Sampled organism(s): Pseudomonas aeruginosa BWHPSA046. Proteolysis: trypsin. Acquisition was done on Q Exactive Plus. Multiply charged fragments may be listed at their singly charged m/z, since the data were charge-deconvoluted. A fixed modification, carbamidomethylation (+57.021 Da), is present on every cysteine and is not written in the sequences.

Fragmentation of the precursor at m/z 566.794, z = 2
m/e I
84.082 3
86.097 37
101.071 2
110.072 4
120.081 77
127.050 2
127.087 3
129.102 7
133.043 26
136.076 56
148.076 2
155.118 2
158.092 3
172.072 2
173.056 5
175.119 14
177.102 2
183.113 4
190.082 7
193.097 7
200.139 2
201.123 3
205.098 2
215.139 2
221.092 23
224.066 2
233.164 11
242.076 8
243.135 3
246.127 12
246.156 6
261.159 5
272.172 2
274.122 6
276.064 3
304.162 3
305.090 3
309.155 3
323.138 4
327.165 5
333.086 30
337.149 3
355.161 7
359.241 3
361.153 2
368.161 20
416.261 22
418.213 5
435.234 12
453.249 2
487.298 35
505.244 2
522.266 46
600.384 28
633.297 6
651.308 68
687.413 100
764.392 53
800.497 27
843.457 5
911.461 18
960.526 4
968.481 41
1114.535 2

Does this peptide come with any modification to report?
No, nothing to report.

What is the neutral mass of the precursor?
Using (m/z − 1.00728) × 2, the mass is 1131.573 Da.

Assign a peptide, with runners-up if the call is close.
GDCLSLAGLAR 0.99

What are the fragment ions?
86.097 = L/I immonium, 133.043 = C(cam) immonium, 158.092 = y1-17, 173.056 = b2, 175.119 = y1, 246.156 = y2, 305.090 = a3, 333.086 = b3, 359.241 = y3, 361.153 = CLS internal, 416.261 = y4, 487.298 = y5, 600.384 = y6, 687.413 = y7, 800.497 = y8, 960.526 = y9

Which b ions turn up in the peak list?
b2 and b3.

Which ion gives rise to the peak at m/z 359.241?
m/z 359.241 is identified as y3, representing the last 3 residues (LAR), charge 1+.

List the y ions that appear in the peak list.
y1, y2, y3, y4, y5, y6, y7, y8 and y9.